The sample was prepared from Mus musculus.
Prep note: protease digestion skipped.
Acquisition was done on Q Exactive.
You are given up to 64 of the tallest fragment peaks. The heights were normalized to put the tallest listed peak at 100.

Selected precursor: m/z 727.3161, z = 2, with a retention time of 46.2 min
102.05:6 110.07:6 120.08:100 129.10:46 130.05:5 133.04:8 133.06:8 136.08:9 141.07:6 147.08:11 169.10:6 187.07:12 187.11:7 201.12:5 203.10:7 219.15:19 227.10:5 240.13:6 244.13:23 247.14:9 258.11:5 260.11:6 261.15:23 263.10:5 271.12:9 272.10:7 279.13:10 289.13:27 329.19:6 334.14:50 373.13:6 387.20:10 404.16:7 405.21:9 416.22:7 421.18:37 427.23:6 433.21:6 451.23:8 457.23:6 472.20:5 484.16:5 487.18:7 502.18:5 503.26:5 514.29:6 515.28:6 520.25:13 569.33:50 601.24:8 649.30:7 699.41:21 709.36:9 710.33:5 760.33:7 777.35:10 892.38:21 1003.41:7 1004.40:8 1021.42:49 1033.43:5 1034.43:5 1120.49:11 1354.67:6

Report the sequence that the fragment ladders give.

A neutral mass of 1452.618 Da follows from the precursor at m/z 727.3161 with charge 2+.

From a start of water plus a proton (19.018), the y ions read from the C-terminal end:
y1 133.06: +114.04 = N
y2 261.15: +128.09 = K
y3 421.18: +160.03 = C(+57.02)
y4 520.25: +99.07 = V
y5 649.30: +129.05 = E
y6 777.35: +128.05 = Q
y7 892.38: +115.03 = D
y8 1021.42: +129.04 = E
y9 1120.49: +99.07 = V
Gap between the last y ion and the whole peptide (MH+): 333.13 = a gap (could be F + W, in either order)

b ions in order from the N-terminus, measured from a proton (1.007):
b ion 187.07: +186.06 = a gap (could be W, or A + D, or E + G, in either order)
b ion 334.14: +147.07 = F
b ion 433.21: +99.07 = V
b ion 1033.43: +600.22 = an unread stretch
Step from the final b ion to the whole peptide (MH+ - H2O): 402.18 = an unread stretch

Combined: (186.06 Da)FVEDQEVC[Carbamidomethyl]KN. These steps give only the mass of each gap.

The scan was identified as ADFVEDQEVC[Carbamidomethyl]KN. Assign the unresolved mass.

AD weighs 186.064, for the gap of 186.06.
Its calculated mass is 1452.619 Da, and the precursor gives 1452.618.

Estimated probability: 0.99
Annotated peaks: 120.08 imm F, 334.14 b3, 1021.42 y8, 421.18 y3, 289.13 internal-C[Carbamidomethyl]K, 244.13 y2-NH3, 261.15 y2, 892.38 y7, 219.15 internal-FV-CO, 520.25 y4, 187.07 b2, 1120.49 y9, 777.35 y6, 247.14 internal-FV, 405.21 a4, 1004.40 y8-NH3, 133.06 y1, 133.04 imm C(cam), 1003.41 y8-H2O, 649.30 y5, 760.33 y6-NH3, 404.16 y3-NH3, 373.13 internal-EDQ, 102.05 imm E, 260.11 internal-VC[Carbamidomethyl], 433.21 b4, 263.10 internal-DF, 1034.43 b9 isotope, 258.11 internal-QE, 502.18 internal-EDQE, 1033.43 b9, 472.20 internal-VEDQ